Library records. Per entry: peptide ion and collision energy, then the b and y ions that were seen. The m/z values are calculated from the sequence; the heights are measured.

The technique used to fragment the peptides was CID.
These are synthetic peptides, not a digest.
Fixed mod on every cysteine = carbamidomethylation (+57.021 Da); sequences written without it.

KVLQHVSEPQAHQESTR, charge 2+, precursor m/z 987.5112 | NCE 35
1053.51,10000 y9+
1269.58,7021 y11+
921.52,5303 b8+
705.44,2568 b6+
1505.71,2480 y13+
1368.65,1991 y12+
923.46,1881 y16++
757.36,1727 y6+
873.93,1191 y15++
1217.66,1163 b11+
606.37,1122 b5+
1182.55,939 y10+
363.20,806 y3+
1354.72,746 b12+
620.30,614 y5+
828.40,612 y7+
792.47,578 b7+
956.45,408 y8+
677.86,306 b12++
492.24,270 y4+
817.39,252 y14++
1611.82,234 b14+
1146.63,213 b10+
1482.78,197 b13+
806.42,159 b14++
469.31,128 b4+
1799.90,126 b16+
1018.57,66 b9+
1746.85,65 y15+
684.83,60 y12++
461.26,55 b8++
1633.77,40 y14+

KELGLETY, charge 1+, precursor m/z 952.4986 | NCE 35
670.38,10000 b6+
771.42,8770 b7+
541.33,4573 b5+
695.36,3340 y6+
824.40,1481 y7+
371.23,1444 b3+
428.25,886 b4+
412.17,330 y3+
525.26,228 y4+
582.28,193 y5+
283.13,121 y2+

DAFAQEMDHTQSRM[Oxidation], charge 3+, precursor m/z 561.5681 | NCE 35
675.28,10000 y11++
748.82,6343 y12++
639.76,4287 y10++
575.73,2058 y9++
523.21,1953 b9++
511.21,1501 y8++
334.14,1257 b3+
533.24,1223 b5+
405.18,897 b4+
759.33,685 b13++
537.24,433 y4+
187.07,401 b2+
662.28,327 b6+
637.76,274 b11++
638.29,194 y5+
166.05,132 y1+
681.27,127 b12++
784.34,120 y13++
409.19,92 y3+
388.18,86 y6++
775.35,77 y6+
322.15,52 y2+
908.35,38 b8+
793.32,38 b7+
269.13,35 y4++
890.38,26 y7+
445.69,23 y7++
205.10,20 y3++
1021.42,17 y8+
1045.40,4 b9+
1150.46,3 y9+

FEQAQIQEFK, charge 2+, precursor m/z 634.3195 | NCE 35
863.46,10000 y7+
551.28,8975 y4+
991.52,7979 y8+
664.37,7617 y5+
792.43,6011 y6+
496.26,5903 y8++
405.18,5430 b3+
423.22,4785 y3+
974.46,4695 b8+
717.36,4551 b6+
277.12,3660 b2+
604.27,3503 b5+
294.18,3188 y2+
845.42,3066 b7+
476.21,2563 b4+
1121.53,2023 b9+
560.79,730 y9++
1120.56,265 y9+
432.23,150 y7++

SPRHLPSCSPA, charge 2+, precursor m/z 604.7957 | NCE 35
591.34,10000 b5+
618.26,6099 y6+
511.75,2976 b9++
560.27,2800 b10++
1022.48,2568 b9+
187.11,1381 y2+
478.25,1012 b4+
935.45,935 b8+
512.75,930 y9++
561.28,896 y10++
274.14,710 y3+
468.23,710 b8++
688.39,670 b6+
341.19,643 b3+
868.40,633 y8+
731.34,616 y7+
434.17,423 y4+
775.42,360 b7+
185.09,280 b2+
521.20,222 y5+
388.21,155 b7++
1024.50,89 y9+
296.17,56 b5++

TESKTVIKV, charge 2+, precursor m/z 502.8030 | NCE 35
759.42,10000 b7+
387.76,8091 y7++
774.51,7622 y7+
444.26,4470 b8++
231.10,3943 b2+
246.18,2391 y2+
646.34,1666 b6+
559.38,1489 y5+
359.27,1462 y3+
452.28,1018 y8++
458.33,941 y4+
687.48,867 y6+
887.52,756 b8+
318.13,693 b3+
547.27,574 b5+
446.22,369 b4+
903.55,146 y8+
274.14,83 b5++
344.24,68 y6++
280.19,14 y5++

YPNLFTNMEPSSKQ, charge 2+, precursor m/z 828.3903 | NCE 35
546.29,10000 y5+
1110.49,6392 b9+
1168.53,4590 y10+
1021.46,4026 y9+
746.86,4001 y13++
806.37,1849 y7+
920.41,1641 y8+
1509.70,1388 b13+
675.33,1208 y6+
635.32,1187 b5+
1395.66,1010 y12+
1381.61,890 b12+
1281.61,888 y11+
488.25,884 b4+
736.37,812 b6+
375.17,685 b3+
981.45,682 b8+
850.41,585 b7+
1294.58,545 b11+
449.24,490 y4+
511.23,471 y9++
362.20,458 y3+
698.33,454 y12++
755.36,454 b13++
261.12,326 b2+
275.17,316 y2+
1207.55,307 b10+
1492.71,197 y13+
641.31,192 y11++

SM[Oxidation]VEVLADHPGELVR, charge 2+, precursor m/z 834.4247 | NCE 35
670.39,10000 y6+
807.45,9404 y7+
993.51,6587 y9+
1106.60,6284 y10+
922.47,4729 y8+
998.46,3542 b9+
1205.66,1759 y11+
861.40,1746 b8+
717.39,1689 y13++
497.26,1599 y9++
1493.73,1530 b14+
746.38,1367 b7+
667.86,1293 y12++
387.27,1147 y3+
463.19,1139 b4+
562.25,1137 b5+
675.34,1130 b6+
603.34,1053 y11++
747.37,977 b14++
1281.58,795 b12+
1334.71,772 y12+
573.34,737 y5+
516.31,715 y4+
1433.77,641 y13+
334.14,546 b3+
1095.51,522 b10+
641.29,424 b12++
1394.66,414 b13+
404.23,390 y7++
1152.54,268 b11+
697.83,258 b13++
548.26,257 b10++
553.80,250 y10++
274.19,199 y2+
235.07,66 b2+

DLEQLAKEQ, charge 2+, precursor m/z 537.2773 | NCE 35
475.25,10000 y4+
670.34,8203 b6+
599.30,7183 b5+
404.21,6689 y3+
927.48,4626 b8+
588.34,3665 y5+
716.39,2957 y6+
798.44,2489 b7+
423.22,2162 y7++
358.16,1989 b3+
486.22,1820 b4+
276.12,1646 y2+
845.44,1526 y7+
229.12,1300 b2+
464.24,916 b8++
479.76,207 y8++
399.72,109 b7++
294.67,27 y5++
958.52,5 y8+

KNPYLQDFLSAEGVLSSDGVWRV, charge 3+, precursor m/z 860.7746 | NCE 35
1061.03,10000 b20++
838.44,7548 b15++
1154.07,5003 b21++
781.90,4421 b14++
881.95,4336 b16++
982.98,3097 b18++
982.99,3097 y18++
905.45,2966 y8+
818.42,2593 y7+
460.27,2533 y3+
925.47,2133 b17++
744.40,1947 b6+
731.37,1839 y14++
731.38,1839 y6+
1011.49,1746 b19++
616.35,1681 b5+
616.36,1681 y5+
732.36,1531 b13++
1018.53,1454 y9+
703.85,882 b12++
1232.12,735 b22++
274.19,722 y2+
1174.62,593 y11+
559.30,543 y10++
559.34,543 y4+
639.33,366 b11++
1121.06,350 y20++
1119.58,337 b9+
1039.53,334 y19++
560.30,306 b9++
1117.60,293 y10+
503.26,225 b4+
1169.59,220 y21++
1006.50,199 b8+
1206.62,169 b10+
1406.70,164 b12+
1277.65,157 b11+
652.34,138 y12++
1303.66,137 y12+
1463.72,125 b13+
1226.61,109 y22++
430.22,96 b7++
1562.78,95 b14+
453.23,86 y8++
1374.70,66 y13+
366.20,47 y6++
340.20,44 b3+
308.68,44 b5++
308.68,44 y5++
1461.73,29 y14+
1574.82,26 y15+
861.45,22 y16++
1836.91,17 y17+
1675.87,11 b15+
280.17,11 y4++
252.13,9 b4++
243.15,6 b2+